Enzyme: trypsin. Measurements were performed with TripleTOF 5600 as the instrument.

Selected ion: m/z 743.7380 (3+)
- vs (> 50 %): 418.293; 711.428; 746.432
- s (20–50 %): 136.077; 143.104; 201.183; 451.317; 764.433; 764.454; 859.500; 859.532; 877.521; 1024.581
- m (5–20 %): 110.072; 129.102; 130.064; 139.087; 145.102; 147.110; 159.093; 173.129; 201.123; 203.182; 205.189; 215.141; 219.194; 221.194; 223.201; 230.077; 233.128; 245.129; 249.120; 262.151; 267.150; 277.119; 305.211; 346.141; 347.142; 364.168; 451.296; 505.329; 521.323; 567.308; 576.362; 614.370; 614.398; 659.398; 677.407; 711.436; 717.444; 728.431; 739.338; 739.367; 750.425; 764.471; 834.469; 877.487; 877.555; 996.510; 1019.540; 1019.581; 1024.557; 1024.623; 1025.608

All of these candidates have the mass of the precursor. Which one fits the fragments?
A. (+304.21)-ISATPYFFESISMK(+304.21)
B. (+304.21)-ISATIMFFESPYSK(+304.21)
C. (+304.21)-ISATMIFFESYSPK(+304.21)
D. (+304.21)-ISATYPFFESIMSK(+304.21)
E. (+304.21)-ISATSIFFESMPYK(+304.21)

The peptide is (+304.21)-ISATSIFFESMPYK(+304.21) (E).

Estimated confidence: very high
Interpreted peaks:
imm Y 136.077
whole tag 305.211
b1 418.293
y1 451.317
b2 505.329
b3 576.362
y2 614.370
b4-H2O 659.398
b4 677.407
y3 711.436
b5-H2O 746.432
b5 764.454
b6-H2O 859.532
b6 877.521
b7 1024.581